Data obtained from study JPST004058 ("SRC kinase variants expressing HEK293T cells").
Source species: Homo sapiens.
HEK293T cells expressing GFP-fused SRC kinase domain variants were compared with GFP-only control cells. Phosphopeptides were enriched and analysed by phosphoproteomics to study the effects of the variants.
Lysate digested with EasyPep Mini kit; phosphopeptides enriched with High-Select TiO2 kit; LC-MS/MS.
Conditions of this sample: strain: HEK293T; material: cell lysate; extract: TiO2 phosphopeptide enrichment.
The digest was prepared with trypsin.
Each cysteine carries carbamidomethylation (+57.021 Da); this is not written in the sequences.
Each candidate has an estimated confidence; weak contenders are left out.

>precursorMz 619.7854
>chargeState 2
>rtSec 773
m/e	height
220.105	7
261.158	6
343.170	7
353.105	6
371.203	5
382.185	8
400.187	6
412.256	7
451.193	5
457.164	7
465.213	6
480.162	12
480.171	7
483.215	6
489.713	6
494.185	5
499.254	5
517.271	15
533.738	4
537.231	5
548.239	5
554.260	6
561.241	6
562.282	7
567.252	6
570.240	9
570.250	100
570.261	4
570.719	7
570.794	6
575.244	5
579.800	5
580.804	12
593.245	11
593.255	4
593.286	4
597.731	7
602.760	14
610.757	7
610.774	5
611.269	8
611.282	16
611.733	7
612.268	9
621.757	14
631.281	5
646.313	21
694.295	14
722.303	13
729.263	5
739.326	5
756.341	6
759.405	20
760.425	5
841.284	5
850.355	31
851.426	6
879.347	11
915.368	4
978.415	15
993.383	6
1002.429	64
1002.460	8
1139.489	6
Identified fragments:
261.158: y2
371.203: y6-18(2+)
480.162: b3
489.713: b7(2+)
494.185: internal HY[+79.9663]L
499.254: internal LEQQ
517.271: y4
561.241: y8-18(2+)
570.250: y8(2+)
570.794: precursor-98(2+)
575.244: b4-18
593.245: b4
610.774: precursor-18(2+)
611.269: precursor-17(2+)
646.313: y5
694.295: a5
722.303: b5
759.405: y6
850.355: b6
978.415: b7
1002.429: y7
1139.489: y8
Best match: VHY[+79.9663]LEQQNK [0.99]
Monoisotopic mass: 1237.5493 Da | Share of listed intensity explained: 57% | Cleavages seen: 7 of 8 | From protein: Neurofilament medium polypeptide (NEFM, P07197) | Position in protein: 119-127 | Organism: Homo sapiens | Residues whose order the peaks leave open: N8-K9